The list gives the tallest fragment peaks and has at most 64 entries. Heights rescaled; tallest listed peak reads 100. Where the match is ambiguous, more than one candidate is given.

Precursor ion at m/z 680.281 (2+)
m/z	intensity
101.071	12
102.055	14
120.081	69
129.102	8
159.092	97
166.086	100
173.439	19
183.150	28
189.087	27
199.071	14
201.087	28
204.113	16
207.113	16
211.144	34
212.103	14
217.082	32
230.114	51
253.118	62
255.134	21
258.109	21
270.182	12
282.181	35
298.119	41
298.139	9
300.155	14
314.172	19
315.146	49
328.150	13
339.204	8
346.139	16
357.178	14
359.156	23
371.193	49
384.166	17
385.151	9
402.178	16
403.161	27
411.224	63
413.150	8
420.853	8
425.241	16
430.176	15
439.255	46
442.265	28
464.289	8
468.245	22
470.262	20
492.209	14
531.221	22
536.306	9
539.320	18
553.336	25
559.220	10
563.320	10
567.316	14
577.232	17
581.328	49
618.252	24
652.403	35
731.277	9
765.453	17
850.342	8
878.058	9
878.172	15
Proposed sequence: SEWQSMTQESF 99%
PTMs: none; Formula: C58H82N14O22S; Bonds covered: 7 of 10; Protein's organism: Homo sapiens; Measured neutral mass: 1358.547 Da
Identified fragments: 101.07: Q immonium, 102.06: E immonium, 120.08: F immonium, 159.09: W immonium, 166.09: y1, 189.09: a2, 199.07: b2-H2O, 217.08: b2, 253.12: y2, 359.16: internal-TQE, 384.17: internal-WQS-H2O, 385.15: b3-H2O, 402.18: internal-WQS, 403.16: b3, 492.21: y4-H2O, 531.22: b4, 618.25: b5, 731.28: b6-H2O, 850.34: b7

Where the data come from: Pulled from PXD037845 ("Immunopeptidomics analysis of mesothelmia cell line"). The specimen is from Homo sapiens. Was there a digestion step? No, the peptides were measured without protease treatment. The peptides were measured on Orbitrap Fusion.